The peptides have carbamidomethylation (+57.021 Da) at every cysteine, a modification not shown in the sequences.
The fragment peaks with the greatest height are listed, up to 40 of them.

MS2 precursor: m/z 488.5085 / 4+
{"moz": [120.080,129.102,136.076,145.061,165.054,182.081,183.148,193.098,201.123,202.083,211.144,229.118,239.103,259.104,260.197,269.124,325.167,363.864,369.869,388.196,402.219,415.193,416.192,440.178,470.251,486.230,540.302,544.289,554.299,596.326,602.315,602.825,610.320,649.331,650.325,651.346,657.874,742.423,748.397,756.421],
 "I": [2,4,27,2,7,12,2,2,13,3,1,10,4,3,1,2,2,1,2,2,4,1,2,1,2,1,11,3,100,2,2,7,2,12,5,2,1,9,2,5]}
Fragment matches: 182.08 y1 | 239.10 y2 | 440.18 y5 | 415.19 b3 | 486.23 b4 | 470.25 b8++ | 554.30 b10++ | 369.87 b10+++ | 602.83 b11++ | 402.22 b11+++ | 651.35 b12++ | 756.42 b14++ | 269.12 b2-NH3 | 145.06 SG internal | 183.15 PI-CO internal | 201.12 SL internal | 202.08 SGG internal | 211.14 PI internal | 259.10 SGGG internal | 136.08 imm(Y)
Likeliest peptide: REEAPSLRPAPPPISGGGY
Est. probability: 99%
Calculated mass: 1949.9959 Da
Intensity explained: 70%
Protein: Fibrinogen beta chain (FGB, P02675)
Position in protein: 53-71
Species: Homo sapiens
Neutral mass: 1950.005 Da
Termini: one end was not made by the enzyme

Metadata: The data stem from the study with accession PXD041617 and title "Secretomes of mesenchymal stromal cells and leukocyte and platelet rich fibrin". The biological source of the sample is Homo sapiens. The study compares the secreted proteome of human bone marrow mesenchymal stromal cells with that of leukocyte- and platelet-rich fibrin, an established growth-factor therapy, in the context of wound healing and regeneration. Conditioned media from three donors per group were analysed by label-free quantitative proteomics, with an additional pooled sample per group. Sample conditions: material: L-PRF conditioned medium; extract: conditioned medium, 3 kDa ultrafiltration. The protease used was trypsin. Measured on LTQ Orbitrap Elite (HCD).